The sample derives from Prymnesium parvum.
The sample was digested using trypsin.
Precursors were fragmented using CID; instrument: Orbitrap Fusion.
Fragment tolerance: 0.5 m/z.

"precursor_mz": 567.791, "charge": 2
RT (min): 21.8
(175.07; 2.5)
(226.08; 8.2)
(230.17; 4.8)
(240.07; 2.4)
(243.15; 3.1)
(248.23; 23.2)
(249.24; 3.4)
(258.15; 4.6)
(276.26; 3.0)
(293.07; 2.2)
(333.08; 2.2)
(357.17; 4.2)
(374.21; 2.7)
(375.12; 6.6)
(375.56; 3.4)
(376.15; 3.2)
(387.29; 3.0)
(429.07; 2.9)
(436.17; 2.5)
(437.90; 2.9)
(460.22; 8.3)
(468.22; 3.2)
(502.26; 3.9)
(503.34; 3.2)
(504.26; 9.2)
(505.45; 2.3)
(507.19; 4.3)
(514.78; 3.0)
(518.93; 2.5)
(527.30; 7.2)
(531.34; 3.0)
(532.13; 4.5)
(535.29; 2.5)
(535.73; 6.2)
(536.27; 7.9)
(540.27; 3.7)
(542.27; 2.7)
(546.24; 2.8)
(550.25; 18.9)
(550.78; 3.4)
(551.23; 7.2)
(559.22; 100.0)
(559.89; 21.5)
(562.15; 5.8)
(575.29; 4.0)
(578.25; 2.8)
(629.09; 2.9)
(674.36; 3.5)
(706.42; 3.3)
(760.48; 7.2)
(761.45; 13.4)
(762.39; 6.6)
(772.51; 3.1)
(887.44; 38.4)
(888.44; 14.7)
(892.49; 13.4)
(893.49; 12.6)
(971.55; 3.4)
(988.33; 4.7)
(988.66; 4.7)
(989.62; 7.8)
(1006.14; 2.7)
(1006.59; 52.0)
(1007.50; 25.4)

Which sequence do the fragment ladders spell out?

The precursor ion at m/z 567.791 carries charge 2+, so its neutral mass is 1133.567 Da.

y ions, from the C-terminus, starting at water plus a proton (19.018):
y2 276.26: +257.24 = possibly A + W, or C(+57.02) + P, or E + K/Q, or R + T (order not shown)
y3 375.12: +98.86 = V
y4 504.26: +129.14 = E
y5 575.29: +71.03 = A
y6 674.36: +99.07 = V
y7 761.45: +87.09 = S
y8 892.49: +131.04 = M
y9 1006.59: +114.10 = N
Last y ion to whole peptide (MH+): 127.98 = K/Q

b series, reading in from the N-terminus, initial value a proton (1.007):
b2 243.15: +242.14 = possibly E + L/I, or K/Q + N (order not shown)
b3 374.21: +131.06 = M
b 760.48: +386.27 = residues left unassigned
Last b ion to MH+ minus water: 356.08 = residues left unassigned

Combined: (K/Q)NMSVAEV<gap 257.24>. These steps give only the mass of each gap.

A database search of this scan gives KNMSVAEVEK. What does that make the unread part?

257.24 Da is EK, whose residues add up to 257.138.
Whole peptide: calculated 1133.575 Da, measured 1133.567.

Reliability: 0.99
What each peak is: 226.08 [b2-NH3] | 243.15 [b2] | 258.15 [y2-H2O] | 276.26 [y2] | 374.21 [b3] | 375.12 [y3] | 504.26 [y4] | 505.45 [y4 iso1] | 542.27 [b5-H2O] | 559.22 [p-H2O++] | 575.29 [y5] | 674.36 [y6] | 760.48 [b7] | 761.45 [y7] | 762.39 [y7 iso1] | 892.49 [y8] | 971.55 [b9-NH3] | 1006.59 [y9] | 1007.50 [y9 iso1]